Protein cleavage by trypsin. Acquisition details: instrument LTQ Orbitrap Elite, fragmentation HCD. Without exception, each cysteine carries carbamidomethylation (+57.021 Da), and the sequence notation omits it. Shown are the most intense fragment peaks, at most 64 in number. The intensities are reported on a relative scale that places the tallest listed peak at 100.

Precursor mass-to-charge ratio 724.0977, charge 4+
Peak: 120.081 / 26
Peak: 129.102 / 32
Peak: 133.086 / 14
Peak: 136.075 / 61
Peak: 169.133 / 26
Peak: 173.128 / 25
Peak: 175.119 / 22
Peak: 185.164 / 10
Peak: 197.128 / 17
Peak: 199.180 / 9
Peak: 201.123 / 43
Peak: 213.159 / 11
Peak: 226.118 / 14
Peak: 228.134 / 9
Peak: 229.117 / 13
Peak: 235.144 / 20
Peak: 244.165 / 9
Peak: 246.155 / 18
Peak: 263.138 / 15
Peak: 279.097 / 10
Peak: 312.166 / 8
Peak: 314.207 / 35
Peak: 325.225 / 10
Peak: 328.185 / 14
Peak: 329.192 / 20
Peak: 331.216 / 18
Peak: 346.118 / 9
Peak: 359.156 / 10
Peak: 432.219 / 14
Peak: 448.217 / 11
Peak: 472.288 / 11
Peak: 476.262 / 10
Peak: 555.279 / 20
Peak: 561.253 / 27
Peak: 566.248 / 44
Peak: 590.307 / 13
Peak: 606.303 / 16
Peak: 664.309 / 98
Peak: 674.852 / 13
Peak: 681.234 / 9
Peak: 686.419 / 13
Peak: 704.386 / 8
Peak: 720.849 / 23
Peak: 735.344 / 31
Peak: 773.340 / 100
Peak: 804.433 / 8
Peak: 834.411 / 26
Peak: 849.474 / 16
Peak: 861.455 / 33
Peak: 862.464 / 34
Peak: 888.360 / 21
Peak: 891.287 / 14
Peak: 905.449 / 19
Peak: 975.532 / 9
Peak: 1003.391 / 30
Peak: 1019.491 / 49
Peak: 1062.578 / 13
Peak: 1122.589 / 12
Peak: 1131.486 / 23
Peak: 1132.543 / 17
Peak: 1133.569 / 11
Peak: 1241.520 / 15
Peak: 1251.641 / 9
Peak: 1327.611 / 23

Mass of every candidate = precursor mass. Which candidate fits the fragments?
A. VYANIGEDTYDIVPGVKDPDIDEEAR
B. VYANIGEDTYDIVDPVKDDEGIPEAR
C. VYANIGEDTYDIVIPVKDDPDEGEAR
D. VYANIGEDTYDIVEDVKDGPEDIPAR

Choose C, VYANIGEDTYDIVIPVKDDPDEGEAR.

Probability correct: 99%
Labelled peaks: y7 = 773.340; y12++ = 664.309; immonium Y = 136.075; y10++ = 566.248; internal-DI-CO = 201.123; y9 = 1003.391; internal-PV-CO = 169.133; y12 = 1327.611; y10 = 1131.486; y13++ = 720.849; y1 = 175.119; y8 = 888.360; internal-PVKDD = 555.279; a2 = 235.144; y2 = 246.155; internal-PV = 197.128; b2 = 263.138; b11 = 1241.520; y4 = 432.219; internal-DIV = 328.185; internal-DI = 229.117; internal-IV = 213.159; b4 = 448.217; internal-PVK = 325.225; internal-IV-CO = 185.164; internal-KDD = 359.156; internal-YD = 279.097; internal-NI = 228.134